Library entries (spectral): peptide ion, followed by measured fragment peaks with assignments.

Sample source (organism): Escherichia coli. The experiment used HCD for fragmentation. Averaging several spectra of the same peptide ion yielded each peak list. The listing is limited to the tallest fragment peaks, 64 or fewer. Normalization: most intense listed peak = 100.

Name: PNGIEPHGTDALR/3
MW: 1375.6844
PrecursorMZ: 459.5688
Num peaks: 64
102.055 23 imm. E
104.053 18
110.072 100 imm. H
115.087 40
120.081 64
124.447 16
124.455 19
124.467 21
124.476 47
124.484 68
124.492 79
124.498 20
124.504 95
124.509 35
124.515 47
124.518 24
124.523 85
124.528 20
124.534 33
124.543 27
127.086 17
129.102 64
130.065 20
130.086 22
136.076 54
143.118 66
147.112 48
158.092 34 y(1)-NH3+
159.076 18
166.061 18
167.081 28
171.113 32
172.071 36
173.128 31
175.119 83 y(1)+
184.108 17 a(2)+
201.123 31
212.103 31 b(2)+
213.941 36
213.956 29
235.119 39
240.134 19
257.160 23
258.145 24
259.140 18
262.139 16
267.117 31
269.125 21 b(3)+
271.176 22 y(2)-NH3+
276.155 17
285.155 38 internal NGI
288.202 19 y(2)+
301.774 29
301.796 23
337.186 26
359.240 33 y(3)+
446.224 27
462.218 23
595.271 18
632.336 93 y(6)+
678.311 25
749.399 19
769.393 24 y(7)+
866.447 61 y(8)+
Probability: 99%

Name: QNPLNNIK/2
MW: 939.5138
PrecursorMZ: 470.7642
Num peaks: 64
69.070 3
70.029 5
70.065 100 imm. P
72.081 4
83.061 14
84.045 83 imm. Q-NH3
84.081 28 imm. K-NH3
86.097 67 imm. L/I
87.055 25 imm. N
96.394 5
101.071 30 a(1)+
110.071 7
112.039 4
129.066 3
129.102 26 y(1)-H2O+
130.086 24 y(1)-NH3+
139.050 11
147.113 34 y(1)+
155.081 4
156.077 4
167.045 4
175.119 4
180.076 7
181.061 65
183.149 25 internal PL-CO
184.072 4
197.103 25
198.087 44
200.139 7
201.098 4 internal NN-CO
209.055 31
211.144 13 internal PL
212.066 5
215.114 4 a(2)+
225.098 35 b(2)-H2O+
226.082 34 b(2)-NH3+
229.093 24 internal NN
243.108 14 b(2)+
260.197 12 y(2)+
278.113 7
291.133 5
295.139 4
323.134 8 b(3)-NH3+
349.713 35 y(6)++
357.214 4 y(3)-NH3+
374.239 11 y(3)+
389.708 9
394.207 5
411.235 6
422.202 8
435.236 5 b(4)-H2O+
440.225 4
453.245 3 b(4)+
461.758 12 p-H2O++
488.282 27 y(4)+
507.290 3
524.318 9
535.288 3
549.278 7 b(5)-H2O+
552.313 9 internal PLNNI
601.366 17 y(5)+
663.317 9 b(6)-H2O+
681.397 4 y(6)-NH3+
698.419 32 y(6)+
Probability: 99%

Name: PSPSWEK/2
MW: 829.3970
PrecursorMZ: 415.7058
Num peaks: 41
129.102 24 y(1)-H2O+
130.065 9
130.087 21 y(1)-NH3+
132.081 3
139.086 4
147.113 27 y(1)+
157.097 100 a(2)+
159.092 35 imm. W
167.082 7 b(2)-H2O+
173.129 3
175.119 12
185.092 51 b(2)+
240.135 9
244.166 6
246.124 6 internal SW-CO
254.114 6
258.145 18 y(2)-H2O+
274.119 13 internal SW
276.155 18 y(2)+
316.129 7 internal WE
323.663 16 y(5)++
343.175 3
353.161 19 internal PSW-H2O
369.178 4 b(4)+
371.171 12 internal PSW
403.161 6 internal SWE
440.196 5
462.236 27 y(3)+
472.218 7
482.204 9
500.213 20 internal PSWE
518.224 5
531.257 6 y(4)-H2O+
549.266 29 y(4)+
559.252 5
587.247 5
628.310 6 y(5)-H2O+
646.320 66 y(5)+
715.339 4 y(6)-H2O+
717.388 6
733.353 29 y(6)+
Probability: 99%